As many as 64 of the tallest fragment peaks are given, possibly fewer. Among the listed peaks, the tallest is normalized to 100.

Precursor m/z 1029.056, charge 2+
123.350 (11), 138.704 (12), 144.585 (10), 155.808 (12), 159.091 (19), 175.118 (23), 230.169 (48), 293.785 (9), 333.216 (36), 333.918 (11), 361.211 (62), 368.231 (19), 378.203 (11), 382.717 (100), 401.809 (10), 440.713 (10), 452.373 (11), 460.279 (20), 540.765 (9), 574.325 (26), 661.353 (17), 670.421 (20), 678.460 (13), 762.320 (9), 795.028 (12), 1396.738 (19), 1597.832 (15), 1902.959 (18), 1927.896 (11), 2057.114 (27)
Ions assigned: 175.12 (y1); 670.42 (y6); 1396.74 (y12); 1597.83 (y14); 361.21 (b1); 460.28 (b2); 574.33 (b3); 661.35 (b4); 368.23 (y3-NH3); 333.22 (a1); 2057.11 (p); 159.09 (immonium W); 230.17 (whole tag)
Top hit: [TMT6plex]-MVNSPNTWVEATLPLR
P(correct): 90%
PTMs: a TMT 6/10/11-plex tag on the N-terminus
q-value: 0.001
Organism: Mus musculus
Residues the ladder does not order: P5-E10, A11-L15

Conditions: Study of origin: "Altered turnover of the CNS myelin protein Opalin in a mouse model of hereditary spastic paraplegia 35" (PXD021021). In terms of species, the sample is from Mus musculus. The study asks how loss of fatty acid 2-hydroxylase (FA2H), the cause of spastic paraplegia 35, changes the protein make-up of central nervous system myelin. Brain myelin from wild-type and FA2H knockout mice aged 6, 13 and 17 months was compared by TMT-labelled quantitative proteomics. Sample conditions: material: brain myelin; mixed conditions: wild type and FA2H knockout at 6, 13 and 17 months. The peptides come from proteins digested with trypsin. The instrument was LTQ Orbitrap Velos. Where isotope peaks gave a fragment's charge, it was converted to its singly charged m/z.